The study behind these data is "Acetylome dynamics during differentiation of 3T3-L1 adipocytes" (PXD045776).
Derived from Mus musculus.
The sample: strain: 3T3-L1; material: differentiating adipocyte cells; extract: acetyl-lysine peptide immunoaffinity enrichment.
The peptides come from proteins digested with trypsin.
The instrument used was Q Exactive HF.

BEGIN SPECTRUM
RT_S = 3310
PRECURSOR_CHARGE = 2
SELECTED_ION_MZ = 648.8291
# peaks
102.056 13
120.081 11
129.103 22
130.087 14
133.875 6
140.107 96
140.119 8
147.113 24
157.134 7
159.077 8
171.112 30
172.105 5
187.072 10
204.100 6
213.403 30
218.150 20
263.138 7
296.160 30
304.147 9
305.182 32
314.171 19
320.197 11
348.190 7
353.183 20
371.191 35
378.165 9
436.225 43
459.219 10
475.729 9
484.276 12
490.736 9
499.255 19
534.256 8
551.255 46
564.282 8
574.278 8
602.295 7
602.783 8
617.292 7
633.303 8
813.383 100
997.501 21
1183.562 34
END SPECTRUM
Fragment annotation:
ion	m/z
E immonium	102.056
y1-H2O+	129.103
y1-NH3+	130.087
y1+	147.113
SA internal	159.077
b2+	171.112
GE internal	187.072
y2+	218.150
YV internal	263.138
EK[Propionyl]-H2O internal	296.160
y3+	305.182
EK[Propionyl] internal	314.171
K[Propionyl]Y-CO internal	320.197
K[Propionyl]Y internal	348.190
GEK[Propionyl]-H2O internal	353.183
GEK[Propionyl] internal	371.191
YVD internal	378.165
y4+	436.225
b4+	484.276
y8-NH3++	490.736
y8++	499.255
GEK[Propionyl]Y internal	534.256
y5+	551.255
y7+	813.383
y8+	997.501
y10+	1183.562
Candidate: IGEK[Propionyl]YVDMSAK
Reliability: 90%
PTMs: propionylation on K4; Error: +0.4 ppm; Matched intensity: 71%; Backbone bonds with an ion: 9 of 10; Species: Mus musculus; Observed mass: 1295.644 Da